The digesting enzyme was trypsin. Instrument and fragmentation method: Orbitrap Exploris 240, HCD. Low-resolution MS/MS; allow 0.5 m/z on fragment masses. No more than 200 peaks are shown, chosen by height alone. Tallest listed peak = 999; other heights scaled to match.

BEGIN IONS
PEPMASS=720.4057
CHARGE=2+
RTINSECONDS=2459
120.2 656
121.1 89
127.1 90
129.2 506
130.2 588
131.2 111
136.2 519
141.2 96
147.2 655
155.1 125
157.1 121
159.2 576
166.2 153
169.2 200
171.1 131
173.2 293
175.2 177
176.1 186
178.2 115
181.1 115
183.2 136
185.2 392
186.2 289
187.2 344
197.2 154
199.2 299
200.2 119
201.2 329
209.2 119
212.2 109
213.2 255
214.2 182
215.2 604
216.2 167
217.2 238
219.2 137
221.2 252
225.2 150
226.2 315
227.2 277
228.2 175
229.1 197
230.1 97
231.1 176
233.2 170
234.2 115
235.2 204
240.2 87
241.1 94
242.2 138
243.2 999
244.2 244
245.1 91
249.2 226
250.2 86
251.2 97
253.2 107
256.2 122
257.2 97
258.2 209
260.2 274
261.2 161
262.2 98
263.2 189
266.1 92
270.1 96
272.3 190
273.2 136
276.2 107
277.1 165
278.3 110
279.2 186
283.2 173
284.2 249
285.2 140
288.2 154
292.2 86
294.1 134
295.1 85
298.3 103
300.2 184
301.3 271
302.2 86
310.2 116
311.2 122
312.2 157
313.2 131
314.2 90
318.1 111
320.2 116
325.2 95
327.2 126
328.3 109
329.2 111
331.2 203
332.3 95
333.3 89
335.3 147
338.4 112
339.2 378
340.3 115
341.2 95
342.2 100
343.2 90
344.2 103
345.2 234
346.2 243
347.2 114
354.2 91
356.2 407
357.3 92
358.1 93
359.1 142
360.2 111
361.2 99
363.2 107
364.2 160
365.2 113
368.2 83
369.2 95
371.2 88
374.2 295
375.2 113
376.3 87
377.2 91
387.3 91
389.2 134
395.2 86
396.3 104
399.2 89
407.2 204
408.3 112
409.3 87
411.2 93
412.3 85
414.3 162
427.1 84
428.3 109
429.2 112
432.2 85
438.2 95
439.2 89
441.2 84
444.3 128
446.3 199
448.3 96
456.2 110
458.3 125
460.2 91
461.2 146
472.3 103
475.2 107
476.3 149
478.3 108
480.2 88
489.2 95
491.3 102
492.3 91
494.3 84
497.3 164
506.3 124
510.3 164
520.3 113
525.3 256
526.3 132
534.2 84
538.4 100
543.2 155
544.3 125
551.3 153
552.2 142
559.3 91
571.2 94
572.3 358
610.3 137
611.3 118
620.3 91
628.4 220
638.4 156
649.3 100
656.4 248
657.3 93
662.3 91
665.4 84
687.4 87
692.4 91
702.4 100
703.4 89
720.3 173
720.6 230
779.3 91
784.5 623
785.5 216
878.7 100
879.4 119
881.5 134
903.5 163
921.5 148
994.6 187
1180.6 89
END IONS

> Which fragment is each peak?
147.2 is y1 | 260.2 is y2 | 446.3 is y3 | 559.3 is y4 | 687.4 is y5 | 784.5 is y6 | 921.5 is y7 | 243.2 is b2 | 356.2 is b3 | 656.4 is b5 | 881.5 is b7 | 994.6 is b8 | 1180.6 is b9 | 129.2 is y1-H2O | 242.2 is y2-H2O | 428.3 is y3-H2O | 638.4 is b5-H2O | 215.2 is a2 | 491.3 is a4 | 136.2 is immonium Y | 159.2 is immonium W | 357.3 is b3 isotope | 657.3 is b5 isotope | 785.5 is y6 isotope

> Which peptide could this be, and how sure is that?
IELYHPQLWIK (confidence 99%)